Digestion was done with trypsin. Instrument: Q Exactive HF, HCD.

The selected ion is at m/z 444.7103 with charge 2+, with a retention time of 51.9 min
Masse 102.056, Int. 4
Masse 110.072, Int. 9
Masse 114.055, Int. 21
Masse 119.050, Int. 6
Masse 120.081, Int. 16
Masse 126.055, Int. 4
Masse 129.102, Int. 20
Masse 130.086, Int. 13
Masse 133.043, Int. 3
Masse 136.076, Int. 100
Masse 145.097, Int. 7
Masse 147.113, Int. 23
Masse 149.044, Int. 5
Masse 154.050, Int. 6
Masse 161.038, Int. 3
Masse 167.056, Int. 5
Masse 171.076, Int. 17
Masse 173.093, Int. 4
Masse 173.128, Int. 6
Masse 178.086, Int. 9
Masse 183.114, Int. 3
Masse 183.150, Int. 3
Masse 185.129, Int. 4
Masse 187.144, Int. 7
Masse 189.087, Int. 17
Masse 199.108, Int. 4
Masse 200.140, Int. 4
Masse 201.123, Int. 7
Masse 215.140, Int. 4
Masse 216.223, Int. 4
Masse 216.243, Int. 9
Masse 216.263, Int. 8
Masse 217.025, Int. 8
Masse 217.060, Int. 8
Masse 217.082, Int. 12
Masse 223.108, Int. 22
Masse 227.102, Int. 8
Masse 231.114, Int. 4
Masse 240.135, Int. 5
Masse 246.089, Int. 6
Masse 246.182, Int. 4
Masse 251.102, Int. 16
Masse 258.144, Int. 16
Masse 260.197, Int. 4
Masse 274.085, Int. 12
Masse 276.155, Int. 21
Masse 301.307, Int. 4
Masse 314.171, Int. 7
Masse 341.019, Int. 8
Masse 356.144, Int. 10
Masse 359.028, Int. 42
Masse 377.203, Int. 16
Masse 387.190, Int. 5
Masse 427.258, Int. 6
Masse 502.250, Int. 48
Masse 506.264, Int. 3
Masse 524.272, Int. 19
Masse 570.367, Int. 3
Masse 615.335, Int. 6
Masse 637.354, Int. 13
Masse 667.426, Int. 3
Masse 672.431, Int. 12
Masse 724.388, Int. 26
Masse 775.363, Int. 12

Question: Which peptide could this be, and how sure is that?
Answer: (+42.01)-AGCIPEEK
Match probability: 0.99

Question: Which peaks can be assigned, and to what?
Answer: y4 502.25 | y1 147.11 | y2 276.16 | b1 114.06 | y1-H2O 129.10 | b2 171.08 | y2-H2O 258.14 | y1-NH3 130.09 | b3 274.09 | y7 775.36 | int. PEE 356.14 | y5 615.34 | a3 246.09 | y3-H2O 387.19 | imm(E) 102.06
Probable second peptide in the scan: YSIFTEK (2+, m/z 444.23): b2 251.10 | y3 377.20 | y4 524.27 | y5 637.35 | y6 724.39